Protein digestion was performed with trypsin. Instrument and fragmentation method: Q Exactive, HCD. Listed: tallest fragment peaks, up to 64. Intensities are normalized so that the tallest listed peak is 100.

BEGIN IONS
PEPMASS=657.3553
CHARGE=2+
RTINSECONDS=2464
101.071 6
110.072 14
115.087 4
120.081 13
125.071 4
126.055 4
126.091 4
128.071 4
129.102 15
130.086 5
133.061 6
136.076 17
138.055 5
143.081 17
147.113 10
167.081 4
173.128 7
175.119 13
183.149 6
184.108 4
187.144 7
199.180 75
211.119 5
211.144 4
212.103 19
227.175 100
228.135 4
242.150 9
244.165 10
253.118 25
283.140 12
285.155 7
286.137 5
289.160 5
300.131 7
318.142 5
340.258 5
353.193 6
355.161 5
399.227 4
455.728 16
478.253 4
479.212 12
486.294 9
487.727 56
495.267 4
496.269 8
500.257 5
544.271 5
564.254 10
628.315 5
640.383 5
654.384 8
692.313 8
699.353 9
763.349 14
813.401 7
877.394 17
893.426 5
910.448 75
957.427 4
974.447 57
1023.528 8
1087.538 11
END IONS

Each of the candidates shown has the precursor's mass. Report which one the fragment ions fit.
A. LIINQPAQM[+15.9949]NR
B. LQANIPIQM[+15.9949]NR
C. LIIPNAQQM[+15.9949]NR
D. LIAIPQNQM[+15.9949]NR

C
b and y ions that find a matching peak: 9 for A, 4 for B, 12 for C and 6 for D.

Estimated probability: 99%
Ion assignments: [(101.071, "imm Q"), (175.119, "y1+"), (183.149, "internal IP-CO"), (184.108, "internal PN-CO"), (199.180, "a2+"), (211.144, "internal IP"), (212.103, "internal PN"), (227.175, "b2+"), (283.140, "internal PNA"), (289.160, "y2+"), (340.258, "b3+"), (455.728, "y8-CH4SO++"), (479.212, "y8-NH3++"), (487.727, "y8++"), (500.257, "y4-CH4SO+"), (544.271, "y9++"), (564.254, "y4+"), (628.315, "y5-CH4SO+"), (692.313, "y5+"), (699.353, "y6-CH4SO+"), (763.349, "y6+"), (813.401, "y7-CH4SO+"), (877.394, "y7+"), (910.448, "y8-CH4SO+"), (957.427, "y8-NH3+"), (974.447, "y8+"), (1023.528, "y9-CH4SO+"), (1087.538, "y9+")]